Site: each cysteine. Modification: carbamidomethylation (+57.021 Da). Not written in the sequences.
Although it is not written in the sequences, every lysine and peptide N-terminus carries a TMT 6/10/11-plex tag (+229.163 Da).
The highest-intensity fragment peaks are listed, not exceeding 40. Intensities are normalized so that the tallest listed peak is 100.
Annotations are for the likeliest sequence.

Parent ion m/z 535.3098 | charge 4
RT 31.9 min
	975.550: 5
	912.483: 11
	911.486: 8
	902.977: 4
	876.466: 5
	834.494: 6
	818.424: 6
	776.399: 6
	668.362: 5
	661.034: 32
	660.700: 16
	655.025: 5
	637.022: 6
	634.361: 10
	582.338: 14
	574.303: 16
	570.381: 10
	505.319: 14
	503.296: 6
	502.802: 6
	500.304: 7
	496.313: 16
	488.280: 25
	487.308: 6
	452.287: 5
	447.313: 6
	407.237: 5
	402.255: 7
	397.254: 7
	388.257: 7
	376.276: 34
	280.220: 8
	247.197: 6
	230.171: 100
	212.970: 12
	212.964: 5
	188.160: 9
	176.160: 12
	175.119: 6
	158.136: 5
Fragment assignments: 376.276 (y(1) +K), 505.319 (y(2) +E), 634.361 (y(3) +E), 496.313 (y(4) 2+ +K), 582.338 (y(6) 2+ +GD), 668.362 (y(8) 2+ +GD), 776.399 (y(10) 2+ +SE), 402.255 (b(3) 2+ +KSE), 975.550 (b(5) +GD), 488.280 (b(5) 2+), 574.303 (b(7) 2+ +GD), 487.308 (y(2)-H2O), 230.171 (cleaved tag)
Peptide call: KSEGDGDKEEK - 0.99
Mods: only the fixed ones; Monoisotopic mass: 2137.2038 Da; Mass error: +2.9 ppm; Explained intensity: 54%; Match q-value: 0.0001; Source protein: Serrate RNA effector molecule homolog (Srrt, Q99MR6); Location: 327-337; Observed mass: 2137.210 Da

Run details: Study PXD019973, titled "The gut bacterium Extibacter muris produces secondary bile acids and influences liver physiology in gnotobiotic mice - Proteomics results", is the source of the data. The sample was sourced from Mus musculus. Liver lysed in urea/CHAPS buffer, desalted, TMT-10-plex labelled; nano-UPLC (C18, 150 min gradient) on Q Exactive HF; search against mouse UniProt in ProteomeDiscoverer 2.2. Sample conditions: material: liver. Peptides were generated by digestion with trypsin. Mass spectrometer used: Q Exactive HF.